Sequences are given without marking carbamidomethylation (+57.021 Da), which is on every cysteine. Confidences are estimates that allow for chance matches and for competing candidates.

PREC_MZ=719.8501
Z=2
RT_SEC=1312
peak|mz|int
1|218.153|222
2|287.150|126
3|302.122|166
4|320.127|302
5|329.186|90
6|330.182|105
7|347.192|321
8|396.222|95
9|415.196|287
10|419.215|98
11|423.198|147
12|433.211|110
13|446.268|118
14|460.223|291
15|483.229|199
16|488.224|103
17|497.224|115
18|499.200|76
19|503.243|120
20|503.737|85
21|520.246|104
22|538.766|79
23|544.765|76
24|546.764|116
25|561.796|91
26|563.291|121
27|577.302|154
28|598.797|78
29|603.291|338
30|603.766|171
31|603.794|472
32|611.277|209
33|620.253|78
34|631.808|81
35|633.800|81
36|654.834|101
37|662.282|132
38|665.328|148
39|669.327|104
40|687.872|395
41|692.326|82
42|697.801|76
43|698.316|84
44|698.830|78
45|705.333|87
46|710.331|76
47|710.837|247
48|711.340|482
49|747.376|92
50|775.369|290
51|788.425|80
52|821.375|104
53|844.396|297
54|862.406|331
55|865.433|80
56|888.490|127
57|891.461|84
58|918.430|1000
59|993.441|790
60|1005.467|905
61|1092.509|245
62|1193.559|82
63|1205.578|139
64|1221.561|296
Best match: FRDENLSMVEAK
Estimated probability: 0.99
Runners-up: none
Theoretical neutral mass: 1437.6922 Da; Precursor error: -4.6 ppm; Intensity explained: 41%; Bonds covered: 7 of 11; Measured neutral mass: 1437.686 Da; Stretches of unproven order: F1-E4, A11-K12
Ions assigned:
ion	m/z
y(2)	218.153
b(2)-NH3	287.150
y(3)-H2O	329.186
y(3)	347.192
b(7)-NH3²⁺	423.198
y(4)	446.268
b(8)-H2O²⁺	488.224
b(8)²⁺	497.224
b(9)²⁺	546.764
y(5)	577.302
b(10)²⁺	611.277
b(5)	662.282
parent-H2O²⁺	710.837
parent-NH3²⁺	711.340
a(6)	747.376
b(6)	775.369
b(7)-H2O	844.396
b(7)	862.406
y(8)	891.461
b(8)	993.441
b(9)	1092.509
a(10)	1193.559
b(10)	1221.561

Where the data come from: The sample derives from Flavobacterium sp. F52. Experimental condition: strain: DSM2064 (UW101); material: whole cells; medium: minimal A medium with glucose. The proteins had been digested by trypsin. The instrument was Orbitrap Fusion.